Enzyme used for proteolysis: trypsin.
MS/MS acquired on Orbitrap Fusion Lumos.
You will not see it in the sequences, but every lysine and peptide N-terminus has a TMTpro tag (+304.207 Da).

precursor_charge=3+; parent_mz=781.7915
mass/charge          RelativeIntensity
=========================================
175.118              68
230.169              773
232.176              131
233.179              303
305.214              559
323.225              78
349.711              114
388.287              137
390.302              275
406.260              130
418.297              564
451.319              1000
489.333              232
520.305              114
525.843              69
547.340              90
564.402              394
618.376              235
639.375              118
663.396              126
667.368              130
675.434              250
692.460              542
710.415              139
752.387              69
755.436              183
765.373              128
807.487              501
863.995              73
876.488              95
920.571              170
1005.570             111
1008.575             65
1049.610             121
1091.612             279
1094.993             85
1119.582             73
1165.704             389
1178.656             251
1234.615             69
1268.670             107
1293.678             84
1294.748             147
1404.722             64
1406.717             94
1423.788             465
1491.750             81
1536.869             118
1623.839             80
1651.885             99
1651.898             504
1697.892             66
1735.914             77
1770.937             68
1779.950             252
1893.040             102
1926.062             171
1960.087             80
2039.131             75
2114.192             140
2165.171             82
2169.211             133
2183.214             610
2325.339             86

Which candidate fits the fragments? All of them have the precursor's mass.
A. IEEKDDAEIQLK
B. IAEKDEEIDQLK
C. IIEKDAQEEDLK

B, sequence IAEKDEEIDQLK.

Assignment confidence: firm
Marked peaks:
451.319 → y1
564.402 → y2
692.460 → y3
807.487 → y4
920.571 → y5
1049.610 → y6
1178.656 → y7
1293.678 → y8
1926.062 → y11
418.297 → b1
489.333 → b2
618.376 → b3
525.843 → b4²⁺
1165.704 → b5
1294.748 → b6
1423.788 → b7
1536.869 → b8
1651.898 → b9
1779.950 → b10
1893.040 → b11
675.434 → y3-NH3
390.302 → a1
305.214 → tag ion